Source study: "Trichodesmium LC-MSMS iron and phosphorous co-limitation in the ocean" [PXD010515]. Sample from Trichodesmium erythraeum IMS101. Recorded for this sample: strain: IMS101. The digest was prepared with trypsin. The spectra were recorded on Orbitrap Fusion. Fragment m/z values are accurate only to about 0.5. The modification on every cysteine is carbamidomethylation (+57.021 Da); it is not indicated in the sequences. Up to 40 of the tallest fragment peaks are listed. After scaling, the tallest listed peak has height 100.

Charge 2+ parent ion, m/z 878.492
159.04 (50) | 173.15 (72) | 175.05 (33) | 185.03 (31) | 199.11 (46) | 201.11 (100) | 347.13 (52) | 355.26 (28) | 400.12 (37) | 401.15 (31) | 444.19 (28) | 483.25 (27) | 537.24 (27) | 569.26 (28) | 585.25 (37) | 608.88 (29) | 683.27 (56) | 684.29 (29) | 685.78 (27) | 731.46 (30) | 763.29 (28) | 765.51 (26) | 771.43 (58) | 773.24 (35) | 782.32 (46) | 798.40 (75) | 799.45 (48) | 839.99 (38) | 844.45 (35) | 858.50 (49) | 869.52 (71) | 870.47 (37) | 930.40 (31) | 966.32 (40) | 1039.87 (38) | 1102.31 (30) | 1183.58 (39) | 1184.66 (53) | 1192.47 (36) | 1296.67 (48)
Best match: AAFGIINTVAPSLTPQR
Conf.: high
Molecular formula: C79H130N22O23
Share of listed intensity explained: 22%
Cleavages seen: 6 of 16
From protein: Uncharacterized protein (Tery_3152, Q10ZP2)
Location: 9-25
Species: Trichodesmium erythraeum
Measured neutral mass: 1754.969 Da
Stretches of unproven order: A1-G4, N7-A10, P11-T14, P15-Q16
Marked peaks:
| m/z | ion |
|---|---|
| 175.05 | y(1) |
| 347.13 | b(4) |
| 400.12 | y(3) |
| 483.25 | y(4)-H2O |
| 798.40 | y(7) |
| 799.45 | y(7) isotope |
| 1183.58 | y(11) |
| 1296.67 | y(12) |